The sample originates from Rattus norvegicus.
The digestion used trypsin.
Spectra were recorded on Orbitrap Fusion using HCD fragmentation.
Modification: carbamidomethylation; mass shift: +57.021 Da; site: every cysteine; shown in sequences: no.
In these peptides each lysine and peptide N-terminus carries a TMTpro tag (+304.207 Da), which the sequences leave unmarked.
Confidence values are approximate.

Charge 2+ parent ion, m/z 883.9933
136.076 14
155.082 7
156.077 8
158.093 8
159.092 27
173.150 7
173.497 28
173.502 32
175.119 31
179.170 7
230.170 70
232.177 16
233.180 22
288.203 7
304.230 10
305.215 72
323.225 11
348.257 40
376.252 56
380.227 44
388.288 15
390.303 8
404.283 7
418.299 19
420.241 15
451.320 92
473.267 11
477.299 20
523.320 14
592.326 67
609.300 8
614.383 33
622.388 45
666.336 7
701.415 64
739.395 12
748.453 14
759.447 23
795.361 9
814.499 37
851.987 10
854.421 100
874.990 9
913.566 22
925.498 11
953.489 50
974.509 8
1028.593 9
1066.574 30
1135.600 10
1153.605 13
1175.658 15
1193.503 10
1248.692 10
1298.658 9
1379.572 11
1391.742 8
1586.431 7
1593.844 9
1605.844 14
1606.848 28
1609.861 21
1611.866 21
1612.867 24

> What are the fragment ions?
* 451.320 = y1 +K
* 614.383 = y2 +Y
* 701.415 = y3 +S
* 814.499 = y4 +L
* 913.566 = y5 +V
* 1028.593 = y6 +D
* 1175.658 = y7 +F
* 1391.742 = y9 +TD
* 376.252 = b1 +A
* 477.299 = b2 +T
* 592.326 = b3 +D
* 739.395 = b4 +F
* 854.421 = b5 +D
* 953.489 = b6 +V
* 1066.574 = b7 +L
* 1153.605 = b8 +S
* 1135.600 = b8-H2O
* 1298.658 = b9-H2O
* 348.257 = a1
* 925.498 = a6
* 874.990 = precursor-H2O++
* 136.076 = immonium Y
* 305.215 = whole tag

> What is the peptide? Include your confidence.
ATDFDVLSYK
Certainty: almost certain, 99%